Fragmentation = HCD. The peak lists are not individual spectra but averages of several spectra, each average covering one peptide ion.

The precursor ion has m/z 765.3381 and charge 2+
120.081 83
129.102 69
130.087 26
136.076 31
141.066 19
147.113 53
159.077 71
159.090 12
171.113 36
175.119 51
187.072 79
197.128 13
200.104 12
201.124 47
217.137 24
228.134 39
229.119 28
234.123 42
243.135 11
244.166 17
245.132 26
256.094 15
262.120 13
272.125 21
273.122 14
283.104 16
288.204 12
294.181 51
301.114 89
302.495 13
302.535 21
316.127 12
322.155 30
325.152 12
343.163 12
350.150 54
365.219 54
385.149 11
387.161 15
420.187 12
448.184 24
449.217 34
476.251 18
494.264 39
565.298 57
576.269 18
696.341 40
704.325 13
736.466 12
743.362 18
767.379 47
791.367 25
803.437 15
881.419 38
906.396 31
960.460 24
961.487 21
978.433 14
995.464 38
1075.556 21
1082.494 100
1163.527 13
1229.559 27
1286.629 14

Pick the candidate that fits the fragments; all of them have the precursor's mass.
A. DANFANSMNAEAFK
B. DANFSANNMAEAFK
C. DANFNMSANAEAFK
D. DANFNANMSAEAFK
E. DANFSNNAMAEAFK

Selected: E, DANFSNNAMAEAFK. The matched b and y ions number 11 for A, 12 for B, 10 for C, 11 for D and 14 for E.

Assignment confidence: confident
Fragment ions: 120.081 imm F, 129.102 y1-H2O, 130.087 y1-NH3, 147.113 y1, 159.077 a2, 187.072 b2, 234.123 internal NF-CO, 262.120 internal NF, 272.125 internal AEA, 273.122 a3, 283.104 b3-H2O, 294.181 y2, 301.114 b3, 316.127 internal SNN, 365.219 y3, 387.161 internal SNNA, 420.187 a4, 448.184 b4, 476.251 y4-H2O, 494.264 y4, 565.298 y5, 696.341 y6, 767.379 y7, 881.419 y8, 978.433 y9-NH3, 995.464 y9, 1082.494 y10, 1229.559 y11